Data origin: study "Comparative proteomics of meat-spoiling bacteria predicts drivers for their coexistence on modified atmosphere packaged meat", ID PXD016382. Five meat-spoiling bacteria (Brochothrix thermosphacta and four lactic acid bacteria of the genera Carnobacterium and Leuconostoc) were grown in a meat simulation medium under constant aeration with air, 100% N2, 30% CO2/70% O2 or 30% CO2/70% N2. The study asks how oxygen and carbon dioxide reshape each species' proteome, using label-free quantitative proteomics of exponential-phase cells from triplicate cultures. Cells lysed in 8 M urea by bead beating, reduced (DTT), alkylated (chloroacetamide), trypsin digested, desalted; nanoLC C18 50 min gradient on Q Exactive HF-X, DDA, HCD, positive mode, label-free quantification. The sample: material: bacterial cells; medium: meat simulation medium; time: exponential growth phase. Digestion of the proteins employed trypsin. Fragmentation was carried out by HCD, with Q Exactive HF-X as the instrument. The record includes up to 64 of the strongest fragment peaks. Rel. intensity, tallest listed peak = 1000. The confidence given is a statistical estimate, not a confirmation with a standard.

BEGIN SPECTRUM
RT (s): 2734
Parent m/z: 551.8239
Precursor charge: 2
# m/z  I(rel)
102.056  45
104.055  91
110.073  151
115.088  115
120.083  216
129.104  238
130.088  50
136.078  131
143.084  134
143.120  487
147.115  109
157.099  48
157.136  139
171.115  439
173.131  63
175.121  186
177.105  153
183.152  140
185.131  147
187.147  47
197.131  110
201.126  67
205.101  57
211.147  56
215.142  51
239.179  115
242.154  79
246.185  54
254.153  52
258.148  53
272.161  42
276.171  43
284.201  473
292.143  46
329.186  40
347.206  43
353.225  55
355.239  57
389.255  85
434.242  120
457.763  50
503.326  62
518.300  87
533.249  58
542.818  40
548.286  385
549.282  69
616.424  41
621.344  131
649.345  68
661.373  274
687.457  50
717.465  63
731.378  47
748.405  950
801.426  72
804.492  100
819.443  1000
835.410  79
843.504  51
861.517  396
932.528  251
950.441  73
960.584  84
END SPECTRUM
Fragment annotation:
y(1) +R	175.121
y(3) +TA	347.206
y(4) +S	434.242
y(5) +N	548.286
y(6) +L	661.373
y(7) +S	748.405
y(8) +A	819.443
y(9) +L	932.528
b(2) +GL	171.115
b(3) +L	284.201
b(4) +A	355.239
y(7)-NH3	731.378
y(8)-H2O	801.426
y(9)-H2O^2	457.763
a(2)	143.120
prec-H2O^2	542.818
internal-LA-CO	157.136
internal-SL-CO	173.131
internal-LA	185.131
internal-SL	201.126
Call: GLLASLNSTAR
Conf.: confident, 99%
Alternative assignments: none
Mods: none; Formula: C46H83N15O16; Monoisotopic mass: 1101.6142 Da; Measured neutral mass: 1101.633 Da; Specificity: one end was not made by the enzyme